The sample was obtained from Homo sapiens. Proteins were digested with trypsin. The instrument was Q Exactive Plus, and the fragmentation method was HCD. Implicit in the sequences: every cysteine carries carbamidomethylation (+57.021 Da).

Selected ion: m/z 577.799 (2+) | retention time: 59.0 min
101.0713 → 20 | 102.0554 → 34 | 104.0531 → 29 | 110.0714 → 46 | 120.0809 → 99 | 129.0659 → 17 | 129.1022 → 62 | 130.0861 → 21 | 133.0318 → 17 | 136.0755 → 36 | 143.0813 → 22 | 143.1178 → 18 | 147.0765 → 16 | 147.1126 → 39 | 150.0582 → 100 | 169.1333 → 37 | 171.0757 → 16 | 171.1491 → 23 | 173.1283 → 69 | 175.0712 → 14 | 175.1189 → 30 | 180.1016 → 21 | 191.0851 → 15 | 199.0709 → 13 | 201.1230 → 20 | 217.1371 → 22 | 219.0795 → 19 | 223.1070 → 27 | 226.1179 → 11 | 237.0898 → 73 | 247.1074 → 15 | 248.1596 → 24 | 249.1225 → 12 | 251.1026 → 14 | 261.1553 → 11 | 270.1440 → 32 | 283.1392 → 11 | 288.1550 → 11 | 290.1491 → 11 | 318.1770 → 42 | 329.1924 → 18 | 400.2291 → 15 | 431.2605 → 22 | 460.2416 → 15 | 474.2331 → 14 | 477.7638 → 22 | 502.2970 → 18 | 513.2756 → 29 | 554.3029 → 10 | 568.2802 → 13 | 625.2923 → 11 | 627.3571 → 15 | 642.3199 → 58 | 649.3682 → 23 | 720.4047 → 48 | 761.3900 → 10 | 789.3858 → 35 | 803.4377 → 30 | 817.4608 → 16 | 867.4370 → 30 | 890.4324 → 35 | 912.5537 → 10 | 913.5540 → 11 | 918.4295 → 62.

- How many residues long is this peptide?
  The peptide has 11 residues.

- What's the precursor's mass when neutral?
  1153.583 Da, which is the difference m/z − 1.00728 multiplied by 2.

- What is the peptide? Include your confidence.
  SSIM[+15.9949]AFAIGNK (99%)

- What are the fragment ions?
  104.0531 Imm-M, 120.0809 Imm-F, 129.1022 y(1)-H2O, 130.0861 y(1)-NH3, 147.0765 a(2), 147.1126 y(1), 175.0712 b(2), 261.1553 y(2), 270.1440 b(3)-H2O, 288.1550 b(3), 290.1491 internal AFA, 318.1770 y(3), 431.2605 y(4), 502.2970 y(5), 649.3682 y(6), 720.4047 y(7), 803.4377 y(8)-CH4SO, 867.4370 y(8)

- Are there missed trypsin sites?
  No missed cleavages.

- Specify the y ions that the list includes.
  y1, y2, y3, y4, y5, y6, y7 and y8.

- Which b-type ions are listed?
  b2 and b3.